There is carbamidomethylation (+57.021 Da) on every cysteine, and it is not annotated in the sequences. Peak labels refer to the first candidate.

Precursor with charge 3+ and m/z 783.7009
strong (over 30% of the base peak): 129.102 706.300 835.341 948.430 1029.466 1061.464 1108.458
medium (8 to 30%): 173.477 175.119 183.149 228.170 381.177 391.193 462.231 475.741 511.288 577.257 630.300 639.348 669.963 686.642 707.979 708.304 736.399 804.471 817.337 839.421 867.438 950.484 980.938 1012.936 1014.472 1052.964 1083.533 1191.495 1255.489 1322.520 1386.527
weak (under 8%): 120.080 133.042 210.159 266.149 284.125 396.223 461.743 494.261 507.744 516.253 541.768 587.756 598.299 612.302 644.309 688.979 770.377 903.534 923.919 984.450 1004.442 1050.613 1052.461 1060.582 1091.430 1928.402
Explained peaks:
y(1) 175.12
y(3) 391.19
y(4) 462.23
y(5) 577.26
y(6) 706.30
y(7) 835.34
y(8) 948.43
y(9) 1108.46
y(10) 1255.49
y(11) 1386.53
y(16)++ 1012.94
y(17)++ 1061.46
y(17)+++ 707.98
b(2) 228.17
y(7)-H2O 817.34
y(9)-NH3 1091.43
y(10)-CH4SO 1191.50
y(16)-CH4SO++ 980.94
y(17)-CH4SO++ 1029.47
y(17)-H2O++ 1052.46
y(17)-NH3++ 1052.96
b(2)-H2O 210.16
b(17)-H2O++ 1014.47
internal PPA 266.15
internal PAD 284.13
internal PPAD 381.18
internal PPADL 494.26
internal PADLK(gg) 639.35
internal PPADLK(gg) 736.40
imm. C(cam) 133.04
Assignment: KVPPADLK(gg)MM(ox)CLEEDASER - 0.90; KVPPADLK(gg)M(ox)MCLEEDASER - 0.10
Localization is not certain.
Modifications: a diglycine remnant of ubiquitin on K8 and oxidation on M10
Elemental formula: C96H161N27O35S3
Precursor error: -0.1 ppm
Bond coverage: 12 of 18
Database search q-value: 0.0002
Taxon: Mus musculus
Order not shown by the fragments: K1-V2, P4-K8, S17-E18

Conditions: The sample is from Mus musculus. Experimental condition: material: liver tissue; health: hepatocellular carcinoma. Cleavage enzyme: trypsin. These are HCD spectra acquired on Orbitrap Fusion.